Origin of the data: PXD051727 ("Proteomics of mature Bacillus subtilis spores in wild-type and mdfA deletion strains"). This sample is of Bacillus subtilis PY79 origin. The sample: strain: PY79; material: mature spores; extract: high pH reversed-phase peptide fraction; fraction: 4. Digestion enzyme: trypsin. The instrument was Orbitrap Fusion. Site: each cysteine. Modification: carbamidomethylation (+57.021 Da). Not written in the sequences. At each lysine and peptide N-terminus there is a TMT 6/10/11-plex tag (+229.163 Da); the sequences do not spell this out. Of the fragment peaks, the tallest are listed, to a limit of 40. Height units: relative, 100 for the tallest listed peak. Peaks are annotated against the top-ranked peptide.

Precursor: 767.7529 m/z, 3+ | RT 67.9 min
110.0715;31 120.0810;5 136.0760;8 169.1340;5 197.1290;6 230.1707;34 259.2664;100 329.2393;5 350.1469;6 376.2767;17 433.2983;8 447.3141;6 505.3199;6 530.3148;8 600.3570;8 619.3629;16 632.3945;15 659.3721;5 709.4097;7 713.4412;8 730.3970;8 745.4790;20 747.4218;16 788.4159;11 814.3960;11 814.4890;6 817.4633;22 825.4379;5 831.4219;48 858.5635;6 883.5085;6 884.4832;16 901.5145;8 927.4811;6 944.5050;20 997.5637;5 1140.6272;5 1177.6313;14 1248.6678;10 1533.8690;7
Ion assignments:
m/z 376.2767: y1 +K
m/z 433.2983: y2 +G
m/z 817.4633: y6
m/z 600.3570: b3 +QEL
m/z 713.4412: b4 +L
m/z 814.4890: b5 +T
m/z 901.5145: b6 +S
m/z 1177.6313: b8 +FE
m/z 1248.6678: b9 +A
m/z 883.5085: b6-H2O
m/z 110.0715: H immonium
m/z 120.0810: F immonium
m/z 230.1707: cleaved tag
Top hit: QELLTSFEAHVPASEGK (confidence 0.99)
Share of listed intensity explained: 32%
Bonds covered: 9 of 16
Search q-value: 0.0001
Organism: Bacillus subtilis
Measured neutral mass: 2300.237 Da
Residues the ladder does not order: Q1-L3, F7-E8, H10-V11, P12-E15